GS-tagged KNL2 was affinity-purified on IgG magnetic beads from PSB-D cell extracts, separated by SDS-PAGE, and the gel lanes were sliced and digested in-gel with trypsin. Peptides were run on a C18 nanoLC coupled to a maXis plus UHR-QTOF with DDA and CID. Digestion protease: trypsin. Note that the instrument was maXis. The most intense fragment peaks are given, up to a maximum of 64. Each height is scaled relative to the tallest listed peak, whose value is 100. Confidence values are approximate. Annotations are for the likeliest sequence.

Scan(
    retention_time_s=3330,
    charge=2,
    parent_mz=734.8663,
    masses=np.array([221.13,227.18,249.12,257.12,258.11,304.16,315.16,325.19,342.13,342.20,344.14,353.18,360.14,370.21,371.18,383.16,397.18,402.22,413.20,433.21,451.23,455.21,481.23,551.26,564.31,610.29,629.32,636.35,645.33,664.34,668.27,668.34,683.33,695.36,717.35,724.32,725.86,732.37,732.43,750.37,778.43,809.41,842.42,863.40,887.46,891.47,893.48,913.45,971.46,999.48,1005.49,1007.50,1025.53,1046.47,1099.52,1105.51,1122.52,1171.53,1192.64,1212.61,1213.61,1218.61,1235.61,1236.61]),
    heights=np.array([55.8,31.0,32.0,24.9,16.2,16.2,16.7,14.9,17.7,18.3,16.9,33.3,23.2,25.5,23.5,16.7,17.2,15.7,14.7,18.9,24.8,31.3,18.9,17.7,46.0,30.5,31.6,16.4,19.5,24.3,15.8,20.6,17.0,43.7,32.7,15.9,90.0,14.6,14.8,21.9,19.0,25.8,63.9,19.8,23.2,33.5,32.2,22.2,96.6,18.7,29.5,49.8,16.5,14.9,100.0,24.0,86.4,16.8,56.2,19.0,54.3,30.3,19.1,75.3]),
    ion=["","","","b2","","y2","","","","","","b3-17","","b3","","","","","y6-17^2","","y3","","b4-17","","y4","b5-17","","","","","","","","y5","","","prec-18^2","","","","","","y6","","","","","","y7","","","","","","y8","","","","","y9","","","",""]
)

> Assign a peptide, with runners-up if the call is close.
  QQLQEFMLFER | firm, 99%

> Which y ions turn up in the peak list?
y2, y3, y4, y5, y6, y7, y8 and y9.

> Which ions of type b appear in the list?
b2 and b3.